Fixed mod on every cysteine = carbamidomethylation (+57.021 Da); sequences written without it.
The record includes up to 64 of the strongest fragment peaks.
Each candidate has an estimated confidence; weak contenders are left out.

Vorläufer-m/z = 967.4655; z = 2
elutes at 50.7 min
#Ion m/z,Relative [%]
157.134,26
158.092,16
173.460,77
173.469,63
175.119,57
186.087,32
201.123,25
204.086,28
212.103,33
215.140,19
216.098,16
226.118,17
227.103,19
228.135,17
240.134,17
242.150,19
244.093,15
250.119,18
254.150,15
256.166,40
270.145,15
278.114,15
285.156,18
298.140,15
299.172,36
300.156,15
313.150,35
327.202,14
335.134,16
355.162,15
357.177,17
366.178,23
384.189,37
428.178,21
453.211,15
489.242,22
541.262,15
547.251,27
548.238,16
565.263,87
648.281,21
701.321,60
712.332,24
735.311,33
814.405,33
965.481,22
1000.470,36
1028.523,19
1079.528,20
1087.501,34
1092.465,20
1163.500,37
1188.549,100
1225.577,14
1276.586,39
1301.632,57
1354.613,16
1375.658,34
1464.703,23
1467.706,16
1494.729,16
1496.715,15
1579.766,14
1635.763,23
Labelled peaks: 175.12 [y1 +R] | 648.28 [y5] | 735.31 [y6 +S] | 1092.47 [y9 +DEI] | 1163.50 [y10 +A] | 1276.59 [y11 +L] | 1375.66 [y12 +V] | 158.09 [y1-NH3] | 428.18 [b5-H2O] | 541.26 [b6-H2O]
Call: TADGTIVLADEISPDTCR [0.90]
Modifications: only the fixed ones
Elemental formula: C79H132N22O32S
Calculated monoisotopic mass: 1932.9099 Da
Precursor mass error: +3.4 ppm
Intensity explained: 17%
Bonds covered: 7 of 17
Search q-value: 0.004
Order not shown by the fragments: T1-I6, D10-I12, P14-C17
Probably co-isolated: NAIGNYITSGELPDENAR (2+), giving 186.09 [b2] | 299.17 [b3] | 489.24 [y4] | 701.32 [y6] | 814.41 [y7] | 1000.47 [y9] | 1087.50 [y10] | 1188.55 [y11] | 1301.63 [y12] | 1464.70 [y13] | 1635.76 [y15]

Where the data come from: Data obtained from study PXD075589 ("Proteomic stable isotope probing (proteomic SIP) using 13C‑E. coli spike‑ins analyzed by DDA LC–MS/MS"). Sample conditions: organism: mouse gut microbiome with Escherichia coli spike-in; material: feces peptides spiked with E. coli peptides; treatment: 13C-labeled E. coli peptide spike-in; dose: 2 atom% 13C. Digestion was done with trypsin. Fragment spectra were generated by HCD and measured on Orbitrap Fusion.